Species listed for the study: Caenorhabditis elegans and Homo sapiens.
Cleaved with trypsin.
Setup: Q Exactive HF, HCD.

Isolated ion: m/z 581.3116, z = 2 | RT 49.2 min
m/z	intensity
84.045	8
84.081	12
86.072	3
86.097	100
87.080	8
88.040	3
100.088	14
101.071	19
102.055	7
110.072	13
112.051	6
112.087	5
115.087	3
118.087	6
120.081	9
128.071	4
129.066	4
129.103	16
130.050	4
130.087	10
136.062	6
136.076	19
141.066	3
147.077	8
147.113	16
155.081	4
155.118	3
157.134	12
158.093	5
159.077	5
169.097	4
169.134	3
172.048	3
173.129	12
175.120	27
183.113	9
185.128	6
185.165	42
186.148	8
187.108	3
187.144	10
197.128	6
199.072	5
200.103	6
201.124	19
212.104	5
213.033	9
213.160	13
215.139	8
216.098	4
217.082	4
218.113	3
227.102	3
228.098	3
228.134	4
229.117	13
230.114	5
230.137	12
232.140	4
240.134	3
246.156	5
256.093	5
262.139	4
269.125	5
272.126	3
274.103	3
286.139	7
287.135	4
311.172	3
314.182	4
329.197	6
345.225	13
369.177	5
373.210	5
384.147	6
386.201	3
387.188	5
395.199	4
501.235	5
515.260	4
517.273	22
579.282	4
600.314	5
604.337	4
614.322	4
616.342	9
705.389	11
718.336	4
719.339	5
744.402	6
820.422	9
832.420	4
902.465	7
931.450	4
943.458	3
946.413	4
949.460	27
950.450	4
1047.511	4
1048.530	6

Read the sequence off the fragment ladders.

Precursor m/z 581.3116 at 2+ works out to 1160.609 Da neutral mass.

Starting from water plus a proton (19.018), the y series reads from the C-terminus:
y1 175.120: +156.102 = R
y? 604.337: +429.217 = an unresolved gap
y? 705.389: +101.052 = T
y? 820.422: +115.033 = D
y? 949.460: +129.038 = E
y? 1048.530: +99.070 = V
Difference between MH+ and the last y ion: 113.09 = L/I

These steps get as far as LVEDT[gap 429.217]R, leaving the gaps open. Leu and Ile weigh the same, so both are written L.

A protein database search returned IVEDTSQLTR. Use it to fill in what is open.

429.217 = SQLT (calculated 429.222)
Total: 1160.604 Da calculated, 1160.609 Da from the precursor.

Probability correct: 99%
Labelled peaks:
  84.05 imm. E-H2O
  86.10 imm. L/I
  88.04 imm. D
  101.07 imm. Q
  102.06 imm. E
  112.09 imm. R-NH3
  158.09 y1-NH3
  175.12 y1
  185.17 a2
  213.16 b2
  604.34 y5
  705.39 y6
  820.42 y7
  931.45 y8-H2O
  949.46 y8
  1048.53 y9